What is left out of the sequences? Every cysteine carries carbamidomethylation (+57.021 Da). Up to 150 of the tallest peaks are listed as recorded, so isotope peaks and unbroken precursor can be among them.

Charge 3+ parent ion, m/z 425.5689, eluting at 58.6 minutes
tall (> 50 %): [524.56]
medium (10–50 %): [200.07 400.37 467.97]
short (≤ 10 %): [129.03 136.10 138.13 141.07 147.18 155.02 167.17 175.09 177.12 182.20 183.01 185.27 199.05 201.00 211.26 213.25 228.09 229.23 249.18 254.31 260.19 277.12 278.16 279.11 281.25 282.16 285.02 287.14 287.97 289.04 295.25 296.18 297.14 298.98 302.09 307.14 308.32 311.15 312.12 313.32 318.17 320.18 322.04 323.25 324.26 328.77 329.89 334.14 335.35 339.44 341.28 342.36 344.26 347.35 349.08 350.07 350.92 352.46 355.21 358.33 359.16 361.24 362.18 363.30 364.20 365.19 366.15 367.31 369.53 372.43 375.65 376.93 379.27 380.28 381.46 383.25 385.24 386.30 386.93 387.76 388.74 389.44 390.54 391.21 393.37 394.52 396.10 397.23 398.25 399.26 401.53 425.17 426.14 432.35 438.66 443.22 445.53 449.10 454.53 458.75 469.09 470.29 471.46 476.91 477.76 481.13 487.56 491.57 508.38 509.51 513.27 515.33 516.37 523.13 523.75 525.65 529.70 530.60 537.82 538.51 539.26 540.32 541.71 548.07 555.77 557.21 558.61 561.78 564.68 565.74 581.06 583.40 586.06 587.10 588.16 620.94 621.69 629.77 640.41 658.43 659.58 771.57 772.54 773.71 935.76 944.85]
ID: NLIYITCHLK
Confidence: firm, 99%
Molecular formula: C58H95N15O15S | Monoisotopic mass: 1273.6853 Da | Share of listed intensity explained: 63% | Cleavages seen: 7 of 9 | Precursor neutral mass: 1273.685 Da
Peak annotations:
200.07,a2
228.09,b2
279.11,y4(2+)
329.89,y5(2+)
341.28,b3
386.30,y6(2+)
397.23,y3
398.25,y3 13C
467.97,y7(2+)
524.56,y8(2+)
581.06,y9(2+)
658.43,y5
659.58,y5 13C

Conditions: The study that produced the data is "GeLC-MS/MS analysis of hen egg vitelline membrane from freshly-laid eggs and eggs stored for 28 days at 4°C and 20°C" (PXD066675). Organism of origin: Gallus gallus. Conditions of this sample: strain: Lohmann Tradition laying hens; material: egg vitelline membrane; time: 28 days storage; treatment: storage at 20 °C. Proteolysis: trypsin. These spectra were measured on LTQ Orbitrap Velos. Expect fragment mass errors of up to 0.5 m/z.